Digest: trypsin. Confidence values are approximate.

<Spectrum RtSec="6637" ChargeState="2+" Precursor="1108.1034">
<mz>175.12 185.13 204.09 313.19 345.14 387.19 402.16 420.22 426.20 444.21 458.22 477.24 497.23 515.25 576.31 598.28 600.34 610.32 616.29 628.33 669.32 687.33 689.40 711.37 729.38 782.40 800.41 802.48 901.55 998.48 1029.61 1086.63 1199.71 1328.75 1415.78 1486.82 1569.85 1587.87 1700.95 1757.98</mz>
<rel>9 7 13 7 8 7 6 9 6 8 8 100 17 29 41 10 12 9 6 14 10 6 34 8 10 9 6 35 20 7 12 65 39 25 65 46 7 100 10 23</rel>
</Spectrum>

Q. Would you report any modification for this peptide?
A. No reportable modification.

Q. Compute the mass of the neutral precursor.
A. 2214.192 Da, where the mass equals 2 times (m/z − 1.00728).

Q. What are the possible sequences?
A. ALSDAGITASELGQVLLVGGSTR
Confidence in the match: near certain

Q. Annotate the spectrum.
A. y1 175.12, b2 185.13, b4 387.19, y4 420.22, b5 458.22, y5 477.24, b6-H2O 497.23, b6 515.25, y6 576.31, a7 600.34, b7-H2O 610.32, b7 628.33, y7 689.40, b8-H2O 711.37, b8 729.38, b9-H2O 782.40, b9 800.41, y8 802.48, y9 901.55, b11-H2O 998.48, y10 1029.61, y11 1086.63, y12 1199.71, y13 1328.75, y14 1415.78, y15 1486.82, y16-H2O 1569.85, y16 1587.87, y17 1700.95, y18 1757.98

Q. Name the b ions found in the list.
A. b2, b4, b5, b6, b7, b8 and b9.

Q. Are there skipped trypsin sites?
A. Missed sites: 0.